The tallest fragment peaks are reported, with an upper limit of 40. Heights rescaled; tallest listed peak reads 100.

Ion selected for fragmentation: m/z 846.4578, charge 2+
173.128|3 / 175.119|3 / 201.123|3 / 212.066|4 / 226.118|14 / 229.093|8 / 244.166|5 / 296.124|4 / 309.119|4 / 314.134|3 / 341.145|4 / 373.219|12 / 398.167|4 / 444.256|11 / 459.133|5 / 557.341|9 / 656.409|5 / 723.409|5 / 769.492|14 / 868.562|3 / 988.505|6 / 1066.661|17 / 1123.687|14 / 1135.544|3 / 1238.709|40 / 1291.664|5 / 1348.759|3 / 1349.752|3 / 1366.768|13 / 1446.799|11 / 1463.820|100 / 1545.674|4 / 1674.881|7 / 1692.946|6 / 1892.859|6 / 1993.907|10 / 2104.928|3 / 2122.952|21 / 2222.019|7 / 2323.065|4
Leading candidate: NNPQN(deam)GPTVLVLAPTR 99%
Modifications: deamidation on N5
Molecular formula: C73H122N22O24
Monoisotopic mass: 1690.9002 Da
Precursor mass error: +0.5 ppm
Cleavages seen: 12 of 15
Measured neutral mass: 1690.901 Da
Matched peaks: 1463.820 y14; 1238.709 y12; 1066.661 y10; 226.118 internal-PQ; 1123.687 y11; 769.492 y7; 1366.768 y13; 373.219 y3; 444.256 y4; 1446.799 y14-NH3; 557.341 y5; 229.093 b2; 656.409 y6; 723.409 y14-H2O++; 309.119 b3-NH3; 398.167 internal-PQN(deam)G; 341.145 internal-PQN(deam); 212.066 b2-NH3; 175.119 y1; 868.562 y8; 1349.752 y13-NH3; 1348.759 y13-H2O; 173.128 internal-TV-CO; 201.123 internal-TV

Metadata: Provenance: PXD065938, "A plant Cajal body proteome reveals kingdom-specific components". In terms of species, the sample is from Nicotiana benthamiana. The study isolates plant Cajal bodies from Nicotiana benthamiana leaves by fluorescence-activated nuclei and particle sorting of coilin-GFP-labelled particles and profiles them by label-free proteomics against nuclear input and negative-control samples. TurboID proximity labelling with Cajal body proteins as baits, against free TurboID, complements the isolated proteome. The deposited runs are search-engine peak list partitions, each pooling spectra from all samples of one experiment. The sample: material: leaf nuclear fractions and isolated Cajal bodies; extract: fluorescence-activated sorted nuclei and particles, crosslink reversed; method: label-free, Orbitrap Exploris 480, top20 HCD; pooled peak list. Digestion enzyme: trypsin. The software merged each recognised isotope cluster into one peak at charge 1.